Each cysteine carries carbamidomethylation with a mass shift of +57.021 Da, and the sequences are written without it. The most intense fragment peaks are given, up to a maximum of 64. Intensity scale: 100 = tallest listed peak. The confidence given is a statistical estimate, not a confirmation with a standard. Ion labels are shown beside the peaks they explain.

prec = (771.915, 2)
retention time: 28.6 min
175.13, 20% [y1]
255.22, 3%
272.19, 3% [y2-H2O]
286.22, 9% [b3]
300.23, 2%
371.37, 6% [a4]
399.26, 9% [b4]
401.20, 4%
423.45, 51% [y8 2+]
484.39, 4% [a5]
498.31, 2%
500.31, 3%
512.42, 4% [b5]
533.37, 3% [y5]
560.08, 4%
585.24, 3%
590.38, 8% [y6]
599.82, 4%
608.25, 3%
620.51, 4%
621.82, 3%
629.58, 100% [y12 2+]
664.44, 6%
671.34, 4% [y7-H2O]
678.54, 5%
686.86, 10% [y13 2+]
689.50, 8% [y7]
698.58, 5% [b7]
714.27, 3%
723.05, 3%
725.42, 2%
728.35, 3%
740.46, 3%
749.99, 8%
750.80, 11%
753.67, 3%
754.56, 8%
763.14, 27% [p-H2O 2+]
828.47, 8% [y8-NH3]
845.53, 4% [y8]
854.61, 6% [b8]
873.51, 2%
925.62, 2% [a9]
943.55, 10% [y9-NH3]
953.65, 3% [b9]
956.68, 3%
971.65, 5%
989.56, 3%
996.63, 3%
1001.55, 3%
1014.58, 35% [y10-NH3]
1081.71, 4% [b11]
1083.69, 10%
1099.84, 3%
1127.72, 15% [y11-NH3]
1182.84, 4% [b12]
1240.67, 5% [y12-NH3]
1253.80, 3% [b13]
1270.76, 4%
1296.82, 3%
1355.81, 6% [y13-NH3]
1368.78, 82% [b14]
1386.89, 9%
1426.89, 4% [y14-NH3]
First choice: VADLIADRVGATADR
Est. probability: 99%
Modifications: none | Formula: C64H111N21O23 | Explained intensity: 77% | Cleavages seen: 12 of 14 | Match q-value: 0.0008

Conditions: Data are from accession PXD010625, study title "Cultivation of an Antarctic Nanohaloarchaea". Sample conditions: run type: fraction series; organism: Candidatus Nanohaloarchaeum antarcticus with Halorubrum lacusprofundi (enrichment co-culture); material: cells (whole cell protein extract); extract: SDS-PAGE gel slice, in-gel trypsin digest; fraction: gel slice 175-315 kDa. Digestion of the proteins employed trypsin. Recorded on Orbitrap Fusion Lumos. Fragment tolerance: 0.5 m/z.